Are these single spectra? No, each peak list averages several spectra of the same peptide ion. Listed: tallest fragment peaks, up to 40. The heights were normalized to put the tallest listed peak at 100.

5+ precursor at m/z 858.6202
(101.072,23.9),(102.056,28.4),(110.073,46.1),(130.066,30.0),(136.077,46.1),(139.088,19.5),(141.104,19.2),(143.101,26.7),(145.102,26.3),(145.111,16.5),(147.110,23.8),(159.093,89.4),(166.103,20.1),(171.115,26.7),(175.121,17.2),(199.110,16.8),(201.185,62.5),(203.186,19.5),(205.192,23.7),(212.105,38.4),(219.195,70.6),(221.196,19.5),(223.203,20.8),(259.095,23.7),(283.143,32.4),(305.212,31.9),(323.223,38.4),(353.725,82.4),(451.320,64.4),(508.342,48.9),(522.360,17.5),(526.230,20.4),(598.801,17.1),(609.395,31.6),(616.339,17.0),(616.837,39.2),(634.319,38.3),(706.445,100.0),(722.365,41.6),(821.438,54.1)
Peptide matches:
  [iTRAQ8plex]-SSEGGVFNNAAQVWNHTFYWNC[Carbamidomethyl]LAPNAGGEPTGK[iTRAQ8plex] | possible, 60%
Fragment assignments: 101.072 imm. Q, 102.056 imm. E, 110.073 imm. H, 136.077 imm. Y, 159.093 imm. W, 171.115 internal PT-CO, 199.110 internal PT, 212.105 internal PN, 283.143 internal APN, 305.212 tag ion, 353.725 y4++, 451.320 y1, 508.342 y2, 526.230 internal PNAGGE, 609.395 y3, 616.339 y10++, 706.445 y4, 722.365 b5, 821.438 b6

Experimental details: The sample was prepared from Escherichia coli. Fragmentation method: HCD.